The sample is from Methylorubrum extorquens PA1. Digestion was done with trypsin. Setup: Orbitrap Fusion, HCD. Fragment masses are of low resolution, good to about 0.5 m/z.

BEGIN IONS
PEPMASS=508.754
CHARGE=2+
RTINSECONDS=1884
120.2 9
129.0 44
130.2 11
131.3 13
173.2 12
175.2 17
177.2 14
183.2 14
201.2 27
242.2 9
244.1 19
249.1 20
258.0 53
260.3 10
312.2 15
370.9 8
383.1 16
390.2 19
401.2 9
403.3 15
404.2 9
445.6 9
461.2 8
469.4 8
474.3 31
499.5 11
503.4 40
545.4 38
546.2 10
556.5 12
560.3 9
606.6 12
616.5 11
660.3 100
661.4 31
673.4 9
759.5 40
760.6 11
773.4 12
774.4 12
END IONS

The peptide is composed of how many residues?
10 residues.

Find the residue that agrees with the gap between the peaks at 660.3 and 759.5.
Between the peaks lies a gap of 99.2, matching valine (V), for which the residue mass is 99.1.

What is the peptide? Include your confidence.
GAEVDAALRD (confidence 0.99)

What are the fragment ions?
129.0 → b2
258.0 → b3
403.3 → y3
474.3 → y4
545.4 → y5
546.2 → y5 isotope
660.3 → y6
661.4 → y6 isotope
759.5 → y7
760.6 → y7 isotope